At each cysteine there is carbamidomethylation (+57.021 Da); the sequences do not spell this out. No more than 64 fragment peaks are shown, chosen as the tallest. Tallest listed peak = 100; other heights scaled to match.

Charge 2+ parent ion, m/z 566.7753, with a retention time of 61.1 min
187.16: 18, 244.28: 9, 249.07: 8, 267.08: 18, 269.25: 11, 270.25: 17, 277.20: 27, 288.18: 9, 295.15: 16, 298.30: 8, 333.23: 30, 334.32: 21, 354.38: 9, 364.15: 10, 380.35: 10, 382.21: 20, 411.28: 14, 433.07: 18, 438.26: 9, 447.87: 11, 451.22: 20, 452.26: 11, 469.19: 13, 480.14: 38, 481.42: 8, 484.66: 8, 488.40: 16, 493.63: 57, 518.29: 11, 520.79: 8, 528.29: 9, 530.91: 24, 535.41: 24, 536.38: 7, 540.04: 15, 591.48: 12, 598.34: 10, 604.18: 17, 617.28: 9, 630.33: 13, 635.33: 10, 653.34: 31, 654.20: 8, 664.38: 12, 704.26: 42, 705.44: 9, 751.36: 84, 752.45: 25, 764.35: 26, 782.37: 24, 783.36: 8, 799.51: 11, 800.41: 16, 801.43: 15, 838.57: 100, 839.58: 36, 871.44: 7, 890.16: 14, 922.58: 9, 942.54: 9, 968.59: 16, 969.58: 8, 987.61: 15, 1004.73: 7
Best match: [Formyl]-EHSSLAFWK (prob. 85%)
Modifications: formylation on the N-terminus | Precursor error: +1.0 ppm | Share of listed intensity explained: 48% | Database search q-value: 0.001 | Protein match: Beta-2-glycoprotein 1 (APOH, P02749) | Precursor neutral mass: 1131.536 Da | Order not shown by the fragments: L5-A6, W8-K9
Peak annotations: a2 (267.08), b2-H2O (277.20), b2 (295.15), y2 (333.23), b3-H2O (364.15), b3 (382.21), b4-H2O (451.22), b4 (469.19), y3 (480.14), y8++ (488.40), b6-H2O (635.33), b6 (653.34), b6 iso1 (654.20), y5 (664.38), y6 (751.36), y6 iso1 (752.45), b7-H2O (782.37), b7 (800.41), y7 (838.57), y7 iso1 (839.58)

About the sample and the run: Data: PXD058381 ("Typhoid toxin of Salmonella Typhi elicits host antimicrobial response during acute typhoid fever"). The sample comes from Homo sapiens. Conditions of this sample: material: blood plasma, immunodepleted of 14 abundant proteins. The protease used was trypsin. Acquisition: CID on LTQ Orbitrap Elite. Fragment m/z values are accurate only to about 0.5.